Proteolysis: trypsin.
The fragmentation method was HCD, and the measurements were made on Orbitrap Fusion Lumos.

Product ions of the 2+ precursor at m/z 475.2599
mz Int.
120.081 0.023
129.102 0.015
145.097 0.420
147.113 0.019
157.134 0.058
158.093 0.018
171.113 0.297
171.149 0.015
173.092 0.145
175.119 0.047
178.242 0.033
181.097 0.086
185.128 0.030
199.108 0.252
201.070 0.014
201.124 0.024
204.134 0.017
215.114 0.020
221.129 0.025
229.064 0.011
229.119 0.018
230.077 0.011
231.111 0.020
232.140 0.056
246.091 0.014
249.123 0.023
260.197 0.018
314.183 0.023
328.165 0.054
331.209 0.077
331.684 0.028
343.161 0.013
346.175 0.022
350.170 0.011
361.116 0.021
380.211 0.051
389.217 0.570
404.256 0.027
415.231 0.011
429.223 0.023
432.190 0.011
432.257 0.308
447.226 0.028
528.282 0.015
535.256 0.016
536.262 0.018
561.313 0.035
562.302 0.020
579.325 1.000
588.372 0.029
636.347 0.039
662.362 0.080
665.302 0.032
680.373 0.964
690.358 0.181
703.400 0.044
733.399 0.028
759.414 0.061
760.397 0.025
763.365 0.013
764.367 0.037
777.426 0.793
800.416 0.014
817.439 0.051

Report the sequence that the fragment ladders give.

The precursor at m/z 475.2599, charge 2+, has a neutral mass of 948.505 Da.

Reading from the C-terminal end, the y series starts at water plus a proton (19.018):
y1 175.119: +156.101 = R
y2 232.140: +57.021 = G
y3 331.209: +99.069 = V
y4 432.257: +101.048 = T
y5 579.325: +147.068 = F
y6 680.373: +101.048 = T
y7 777.426: +97.053 = P
Going from the last y ion to the whole peptide (MH+): 172.09 = possibly A + T

Together the steps give (172.09 Da)PTFTVGR, with each open stretch written as its mass.

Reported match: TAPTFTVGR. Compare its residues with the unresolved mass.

172.09: TA, 172.085 by calculation
The whole peptide comes to 948.503 Da, against 948.505 measured.

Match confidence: very high
Fragment matches: {"immonium F": 120.081, "a2": 145.097, "y1-NH3": 158.093, "int. PT-CO": 171.113, "b2": 173.092, "y1": 175.119, "int. PT-H2O": 181.097, "int. PT": 199.108, "int. TV": 201.124, "y2-NH3": 215.114, "int. TF-CO": 221.129, "int. TF-H2O": 231.111, "y2": 232.140, "int. TF": 249.123, "y3-NH3": 314.183, "int. PTF-H2O": 328.165, "y3": 331.209, "y6-H2O 2+": 331.684, "int. PTF": 346.175, "int. TFT": 350.170, "y7-H2O 2+": 380.211, "y7 2+": 389.217, "y4-NH3": 415.231, "y4": 432.257, "int. PTFT": 447.226, "y5-H2O": 561.313, "y5-NH3": 562.302, "y5": 579.325, "y6-H2O": 662.362, "y6": 680.373, "y7-H2O": 759.414, "y7-NH3": 760.397, "y7": 777.426}